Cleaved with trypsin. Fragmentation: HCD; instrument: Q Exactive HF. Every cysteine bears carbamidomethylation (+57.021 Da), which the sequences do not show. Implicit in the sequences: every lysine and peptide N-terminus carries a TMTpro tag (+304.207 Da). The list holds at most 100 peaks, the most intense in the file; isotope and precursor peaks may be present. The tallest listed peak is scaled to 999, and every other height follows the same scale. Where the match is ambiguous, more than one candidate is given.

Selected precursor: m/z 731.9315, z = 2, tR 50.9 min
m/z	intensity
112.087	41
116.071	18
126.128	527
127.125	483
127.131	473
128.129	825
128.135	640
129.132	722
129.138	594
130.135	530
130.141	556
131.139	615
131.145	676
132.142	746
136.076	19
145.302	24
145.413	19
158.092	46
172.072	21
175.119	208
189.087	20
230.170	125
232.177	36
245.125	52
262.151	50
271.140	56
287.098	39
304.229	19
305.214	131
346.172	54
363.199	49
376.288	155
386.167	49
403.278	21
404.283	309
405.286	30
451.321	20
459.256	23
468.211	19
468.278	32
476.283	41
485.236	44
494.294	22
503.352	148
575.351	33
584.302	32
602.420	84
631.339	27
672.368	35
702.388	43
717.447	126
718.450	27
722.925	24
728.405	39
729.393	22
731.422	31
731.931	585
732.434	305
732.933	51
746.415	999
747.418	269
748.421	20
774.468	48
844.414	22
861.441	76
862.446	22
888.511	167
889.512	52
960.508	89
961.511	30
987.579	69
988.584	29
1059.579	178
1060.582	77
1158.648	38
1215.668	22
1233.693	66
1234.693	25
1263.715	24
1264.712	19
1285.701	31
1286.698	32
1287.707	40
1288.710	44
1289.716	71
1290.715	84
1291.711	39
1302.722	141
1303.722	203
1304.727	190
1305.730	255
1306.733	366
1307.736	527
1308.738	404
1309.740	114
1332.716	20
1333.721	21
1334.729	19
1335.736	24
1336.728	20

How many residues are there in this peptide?
The peptide has 11 residues.

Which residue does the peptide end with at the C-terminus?
Arginine (R).

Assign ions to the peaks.
746.415 y7+, 128.129 tag reporter, 132.142 tag reporter, 129.132 tag reporter, 131.145 tag reporter, 128.135 tag reporter, 131.139 tag reporter, 129.138 tag reporter, 731.931 precursor++, 130.141 tag reporter, 130.135 tag reporter, 126.128 tag reporter, 127.125 tag reporter, 127.131 tag reporter, 404.283 b1+, 732.434 precursor++ isotope, 747.418 y7+ isotope, 175.119 y1+, 1059.579 y10+, 888.511 b6+, 376.288 a1+, 503.352 b2+, 305.214 whole tag, 717.447 b4+, 960.508 y9+, 602.420 b3+, 1060.582 y10+ isotope, 861.441 y8+, 987.579 b7+, 271.140 int GNV, 346.172 y3-NH3+, 245.125 y2-NH3+, 889.512 b6+ isotope, 732.933 precursor++ 2nd isotope, 262.151 y2+, 386.167 int VDGN, 363.199 y3+, 774.468 b5+, 158.092 y1-NH3+, 476.283 y4+, 112.087 immonium R-NH3, 728.405 y7-H2O+, 287.098 int DGN, 672.368 y6-NH3+, 575.351 y5+, 961.511 y9+ isotope, 405.286 b1+ isotope, 988.584 b7+ isotope, 718.450 b4+ isotope, 722.925 precursor-H2O++, 459.256 y4-NH3+, 844.414 y8-NH3+, 729.393 y7-NH3+, 862.446 y8+ isotope, 172.072 int GN, 189.087 int TS, 748.421 y7+ 2nd isotope

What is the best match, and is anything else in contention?
- VVVDGNVITSR | high, 99%

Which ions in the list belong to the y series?
y1, y2, y3, y4, y5, y7, y8, y9 and y10.